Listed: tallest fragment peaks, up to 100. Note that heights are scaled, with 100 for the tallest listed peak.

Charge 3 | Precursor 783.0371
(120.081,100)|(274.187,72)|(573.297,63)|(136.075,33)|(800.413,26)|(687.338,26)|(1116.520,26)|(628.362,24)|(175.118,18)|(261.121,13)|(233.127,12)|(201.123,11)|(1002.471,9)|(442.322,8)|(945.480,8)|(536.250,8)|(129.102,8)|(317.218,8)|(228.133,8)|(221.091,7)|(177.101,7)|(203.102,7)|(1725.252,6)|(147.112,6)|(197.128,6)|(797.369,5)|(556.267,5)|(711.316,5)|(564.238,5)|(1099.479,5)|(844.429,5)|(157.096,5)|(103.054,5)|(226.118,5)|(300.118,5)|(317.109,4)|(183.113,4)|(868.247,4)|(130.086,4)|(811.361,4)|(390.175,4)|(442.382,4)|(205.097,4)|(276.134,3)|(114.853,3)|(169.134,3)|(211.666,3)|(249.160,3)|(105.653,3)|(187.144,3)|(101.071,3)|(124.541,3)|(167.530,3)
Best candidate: YGTPYFQNFINSDLNPSDVR
Probability: 90%
Modified residues: none; Calculated monoisotopic mass: 2346.0917 Da; Precursor error: -0.9 ppm; Intensity explained: 72%; Precursor neutral mass: 2346.089 Da; Stretches of unproven order: Y1-G2, T3-I10, S12-D13, P16-D18
Peak annotations: imm. Q at 101.071; imm. F at 120.081; imm. Y at 136.075; y1 at 175.118; b2 at 221.091; IN internal at 228.133; PY-CO internal at 233.127; PY internal at 261.121; y2 at 274.187; FQ internal at 276.134; PSD internal at 300.118; NSD internal at 317.109; FQN internal at 390.175; PYFQ internal at 536.250; y5-NH3 at 556.267; b5-H2O at 564.238; y5 at 573.297; y6 at 687.338; b6-H2O at 711.316; y7 at 800.413; y9 at 1002.471; y10 at 1116.520

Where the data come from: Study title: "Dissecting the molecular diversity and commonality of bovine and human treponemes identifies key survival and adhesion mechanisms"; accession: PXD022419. Sample details: material: cell pellet. Enzyme: trypsin. The data come from Q Exactive.